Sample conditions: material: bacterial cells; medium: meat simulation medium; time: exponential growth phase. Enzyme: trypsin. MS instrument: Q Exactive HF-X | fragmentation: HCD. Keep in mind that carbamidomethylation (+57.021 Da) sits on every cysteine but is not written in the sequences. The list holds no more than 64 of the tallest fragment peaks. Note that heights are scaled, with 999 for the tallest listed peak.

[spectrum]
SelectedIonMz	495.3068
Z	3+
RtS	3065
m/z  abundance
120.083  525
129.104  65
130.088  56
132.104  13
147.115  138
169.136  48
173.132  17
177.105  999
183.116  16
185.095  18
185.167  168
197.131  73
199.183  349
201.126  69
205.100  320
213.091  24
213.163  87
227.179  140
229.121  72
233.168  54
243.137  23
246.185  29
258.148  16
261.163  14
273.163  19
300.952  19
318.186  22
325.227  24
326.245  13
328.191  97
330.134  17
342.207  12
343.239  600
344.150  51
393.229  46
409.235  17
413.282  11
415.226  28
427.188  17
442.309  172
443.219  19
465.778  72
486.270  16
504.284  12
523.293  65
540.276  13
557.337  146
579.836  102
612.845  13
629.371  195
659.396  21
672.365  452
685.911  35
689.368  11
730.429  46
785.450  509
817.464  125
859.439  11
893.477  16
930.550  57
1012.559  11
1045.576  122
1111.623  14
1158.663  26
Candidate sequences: {"IIVLDLSANRLEK": 0.99}
Modified residues: none | Elemental formula: C66H118N18O20 | Monoisotopic mass: 1482.8770 Da | Precursor error: +14.5 ppm | Explained intensity: 27% | Bond coverage: 9 of 12 | Source protein: Butanediol dehydrogenase (bdhA, A0A1D2L4Z9) | Order taken from the database: N9-E12
Interpreted peaks: 147.12 = y1, 659.40 = y5, 730.43 = y6, 817.46 = y7, 409.24 = y7^2, 930.55 = y8, 465.78 = y8^2, 1045.58 = y9, 523.29 = y9^2, 1158.66 = y10, 579.84 = y10^2, 629.37 = y11^2, 685.91 = y12^2, 227.18 = b2, 326.25 = b3, 129.10 = y1-H2O, 130.09 = y1-NH3, 258.15 = y2-H2O, 199.18 = a2, 328.19 = int VLD, 342.21 = int LDL
Probable second peptide in the scan: GFLDDVPVK/2 at m/z 495.28, with 205.10 = b2, 246.19 = y2, 318.19 = b3, 343.24 = y3, 442.31 = y4, 557.34 = y5, 672.37 = y6, 785.45 = y7